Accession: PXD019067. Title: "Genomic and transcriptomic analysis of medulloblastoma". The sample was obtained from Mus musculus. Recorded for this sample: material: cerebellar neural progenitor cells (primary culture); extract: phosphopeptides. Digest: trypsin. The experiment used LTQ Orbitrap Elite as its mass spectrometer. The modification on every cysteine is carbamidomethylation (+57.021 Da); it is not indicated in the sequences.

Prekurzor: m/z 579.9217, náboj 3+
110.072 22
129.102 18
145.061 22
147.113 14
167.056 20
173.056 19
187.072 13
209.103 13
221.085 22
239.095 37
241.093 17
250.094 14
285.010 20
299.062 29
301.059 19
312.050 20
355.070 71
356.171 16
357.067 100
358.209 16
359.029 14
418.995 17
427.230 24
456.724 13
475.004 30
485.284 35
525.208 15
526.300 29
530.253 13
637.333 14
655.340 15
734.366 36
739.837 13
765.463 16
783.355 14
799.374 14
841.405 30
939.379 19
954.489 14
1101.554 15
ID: DGSAAHFLGEEVS[Phospho]PNK (prob. 99%)
Modified residues: phosphorylation on S13; Elemental formula: C71H109N20O29P; Calculated mass: 1736.7407 Da; Precursor mass error: +1.5 ppm; Cleavages seen: 6 of 15; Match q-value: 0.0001; Taxon: Mus musculus; Measured neutral mass: 1736.743 Da; Order not fixed by the main ion series: D1-G2, A4-L8, G9-V12, P14-N15
Peak assignments:
734.366 → y14-H3PO4++
841.405 → y8-H3PO4+
526.300 → y5-H3PO4+
427.230 → y4-H3PO4+
110.072 → imm. H
145.061 → a2+
173.056 → b2+
939.379 → y8+
129.102 → y1-H2O+
358.209 → y3+
356.171 → int. AHF
655.340 → y6-H3PO4+
1101.554 → y10-H3PO4+
525.208 → y4+
147.113 → y1+
954.489 → y9-H3PO4+
783.355 → y14++
799.374 → b8+
739.837 → y13++